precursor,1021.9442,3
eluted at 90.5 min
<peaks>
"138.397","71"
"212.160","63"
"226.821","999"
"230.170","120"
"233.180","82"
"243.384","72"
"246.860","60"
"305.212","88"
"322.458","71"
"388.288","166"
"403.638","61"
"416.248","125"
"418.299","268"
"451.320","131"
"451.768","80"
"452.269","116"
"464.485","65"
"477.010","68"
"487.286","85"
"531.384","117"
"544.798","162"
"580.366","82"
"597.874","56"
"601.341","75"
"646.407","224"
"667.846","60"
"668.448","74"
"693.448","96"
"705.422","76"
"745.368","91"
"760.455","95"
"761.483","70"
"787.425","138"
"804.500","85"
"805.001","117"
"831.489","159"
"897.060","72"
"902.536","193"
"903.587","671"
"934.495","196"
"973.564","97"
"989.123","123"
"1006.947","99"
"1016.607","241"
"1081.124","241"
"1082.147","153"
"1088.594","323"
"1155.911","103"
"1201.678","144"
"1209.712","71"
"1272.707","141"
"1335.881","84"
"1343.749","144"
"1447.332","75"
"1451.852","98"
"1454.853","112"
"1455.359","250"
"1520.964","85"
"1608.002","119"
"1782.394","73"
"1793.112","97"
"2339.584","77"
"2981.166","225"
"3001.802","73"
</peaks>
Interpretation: [TMTpro]-LLDNAAADLAAISGQK[TMTpro]PLIT[Formyl]K[TMTpro] (highly likely, 90%)
PTMs: a TMTpro tag on the N-terminus, a TMTpro tag on K16, formylation on T20 and a TMTpro tag on K21 | Elemental formula: C119[13C]21H238N28[15N]6O40 | Error: -1.7 ppm | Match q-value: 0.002 | Neutral mass: 3062.811 Da | Order taken from the database: G14-Q15, P17-L18
Fragment matches: y1 +K[TMTpro] 451.320, y2 +T[Formyl] 580.366, y3 +I 693.448, y5 +PL 903.587, y6 +K[TMTpro] 1335.881, y6^2 668.448, y8 +GQ 1520.964, y9 +S 1608.002, y9^2 804.500, y18^2 1209.712, b1 +[TMTpro]-L 418.299, b2 +L 531.384, b3 +D 646.407, b4 +N 760.455, b5 +A 831.489, b6 +A 902.536, b7 +A 973.564, b8 +D 1088.594, b9 +L 1201.678, b10 +A 1272.707, b11 +A 1343.749, b16^2 1081.124, int. SGQK[TMTpro] 705.422, whole tag 305.212, y9^2 M+1 805.001

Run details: Digestion: trypsin. These spectra were measured on Orbitrap Fusion Lumos.